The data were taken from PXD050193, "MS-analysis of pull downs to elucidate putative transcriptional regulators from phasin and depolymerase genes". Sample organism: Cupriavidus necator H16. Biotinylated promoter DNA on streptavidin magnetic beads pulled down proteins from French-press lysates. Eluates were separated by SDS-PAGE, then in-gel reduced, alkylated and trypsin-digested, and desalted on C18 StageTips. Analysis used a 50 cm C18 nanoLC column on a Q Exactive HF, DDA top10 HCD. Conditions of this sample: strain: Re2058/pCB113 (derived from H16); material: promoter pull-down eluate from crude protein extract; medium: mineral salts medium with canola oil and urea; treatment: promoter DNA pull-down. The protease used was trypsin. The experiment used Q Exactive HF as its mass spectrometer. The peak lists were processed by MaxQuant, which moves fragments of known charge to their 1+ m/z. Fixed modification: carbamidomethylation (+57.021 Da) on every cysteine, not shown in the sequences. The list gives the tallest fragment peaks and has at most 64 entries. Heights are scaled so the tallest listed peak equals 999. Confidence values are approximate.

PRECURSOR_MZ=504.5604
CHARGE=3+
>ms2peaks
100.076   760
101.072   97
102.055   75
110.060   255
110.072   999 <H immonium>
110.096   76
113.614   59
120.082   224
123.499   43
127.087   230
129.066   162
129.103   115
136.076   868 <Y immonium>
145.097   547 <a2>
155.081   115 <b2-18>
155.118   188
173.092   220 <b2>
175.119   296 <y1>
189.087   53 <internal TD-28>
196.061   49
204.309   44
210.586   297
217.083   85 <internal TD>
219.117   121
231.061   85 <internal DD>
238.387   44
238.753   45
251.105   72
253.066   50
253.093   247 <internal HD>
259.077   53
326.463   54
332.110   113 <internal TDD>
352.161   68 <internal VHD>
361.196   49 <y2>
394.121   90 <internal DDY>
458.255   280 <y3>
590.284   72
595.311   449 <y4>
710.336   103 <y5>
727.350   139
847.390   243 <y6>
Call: ATDDYVHDHPWR (prob. 0.99)
PTMs: none
Formula: C67H90N20O21
Theoretical neutral mass: 1510.6589 Da
Precursor error: +0.3 ppm
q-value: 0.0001
Precursor neutral mass: 1510.659 Da
Stretches of unproven order: A1-T2, D3-V6